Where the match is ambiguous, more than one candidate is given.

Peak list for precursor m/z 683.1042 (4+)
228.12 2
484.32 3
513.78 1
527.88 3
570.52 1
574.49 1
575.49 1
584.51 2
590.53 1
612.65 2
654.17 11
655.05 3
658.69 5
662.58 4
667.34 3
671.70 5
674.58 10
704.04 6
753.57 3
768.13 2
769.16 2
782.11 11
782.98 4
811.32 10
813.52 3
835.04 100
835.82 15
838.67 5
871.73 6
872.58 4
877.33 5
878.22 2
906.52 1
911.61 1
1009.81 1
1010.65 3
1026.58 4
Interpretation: VQAER(+10.01)PDTM(+15.99)LGVVC(+57.02)GALHVADVSLR(+10.01)
Confidence: 98%
Molecular formula: C102[13C]12H193N27[15N]8O37S2; Monoisotopic mass: 2728.3903 Da; Mass error: -1.0 ppm; Share of listed intensity explained: 71%; Bond coverage: 7 of 24; Protein: Acetyl-CoA carboxylase 1 (ACACA, Q13085)
Peak annotations:
228.12 2 b2
484.32 3 y4
513.78 1 none
527.88 3 b9^2+
570.52 1 none
574.49 1 none
575.49 1 none
584.51 2 b10^2+
590.53 1 none
612.65 2 none
654.17 11 y12^2+ or b12-NH3^2+
655.05 3 none
658.69 5 none
662.58 4 b12^2+
667.34 3 none
671.70 5 none
674.58 10 y19-H2O^3+ or b6-NH3
704.04 6 y13^2+
753.57 3 y14^2+
768.13 2 none
769.16 2 none
782.11 11 y15^2+
782.98 4 none
811.32 10 y22^3+ or b15-H2O^2+
813.52 3 none
835.04 100 y23^3+
835.82 15 none
838.67 5 y16^2+
871.73 6 none
872.58 4 none
877.33 5 none
878.22 2 none
906.52 1 y8
911.61 1 none
1009.81 1 none
1010.65 3 none
1026.58 4 a9

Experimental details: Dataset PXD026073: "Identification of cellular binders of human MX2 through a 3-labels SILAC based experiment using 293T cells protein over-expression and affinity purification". The origin of the sample is Homo sapiens. Recorded for this sample: strain: 293T; material: cell lysate; extract: streptavidin affinity purification. Protein digestion was performed with trypsin. Acquisition instrument: LTQ Orbitrap Velos. Fragment tolerance: 0.5 m/z.